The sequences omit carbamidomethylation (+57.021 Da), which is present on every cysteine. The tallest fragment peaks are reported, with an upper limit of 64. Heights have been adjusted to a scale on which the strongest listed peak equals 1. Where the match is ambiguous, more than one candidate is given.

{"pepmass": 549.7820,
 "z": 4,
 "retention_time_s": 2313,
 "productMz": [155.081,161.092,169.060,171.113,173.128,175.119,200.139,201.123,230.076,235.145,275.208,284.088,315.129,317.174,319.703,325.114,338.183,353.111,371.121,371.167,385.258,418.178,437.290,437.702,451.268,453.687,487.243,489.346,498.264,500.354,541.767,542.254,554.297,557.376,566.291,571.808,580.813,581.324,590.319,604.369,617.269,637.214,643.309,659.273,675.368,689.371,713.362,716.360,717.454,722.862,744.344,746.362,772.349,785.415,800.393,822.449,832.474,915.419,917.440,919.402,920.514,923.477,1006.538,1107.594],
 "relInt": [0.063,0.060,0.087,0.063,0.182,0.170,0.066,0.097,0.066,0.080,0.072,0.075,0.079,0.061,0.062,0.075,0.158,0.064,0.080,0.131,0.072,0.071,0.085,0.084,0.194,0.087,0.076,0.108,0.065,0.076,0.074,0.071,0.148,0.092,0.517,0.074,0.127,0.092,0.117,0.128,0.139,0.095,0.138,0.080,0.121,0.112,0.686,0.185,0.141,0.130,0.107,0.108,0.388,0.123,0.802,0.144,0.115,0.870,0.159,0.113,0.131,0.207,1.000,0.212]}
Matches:
1. LKGDNDEFVATSSDLDTIKK, 0.99
Calculated mass: 2195.0958 Da | Explained intensity: 26% | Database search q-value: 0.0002 | Source protein: Putative alpha-1,3-mannosyltransferase MNN14 (MNN14, Q59YS7) | Stretches of unproven order: L1-D6, V9-A10, T17-I18
Assigned peaks:
275.208	y2+
489.346	y4+
554.297	y10++
580.813	y11-H2O++
604.369	y5+
643.309	b6+
717.454	y6+
772.349	b7+
832.474	y7+
919.402	b8+
1006.538	y9+
1107.594	y10+
Probable second peptide in the scan: ANDSFDIYR, 2+, precursor 550.75. Ions: y1+ 175.119, y2+ 338.183, y3+ 451.268, y4+ 566.291, y5+ 713.362, y6+ 800.393, y7+ 915.419

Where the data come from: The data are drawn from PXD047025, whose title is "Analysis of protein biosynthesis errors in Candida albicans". The sample was sourced from Candida albicans. Conditions of this sample: strain: T0; genotype: wild type; material: cells; medium: YPD; time: exponential phase (OD 1.0-1.5). The enzyme used for digestion was trypsin. The instrument was Q Exactive.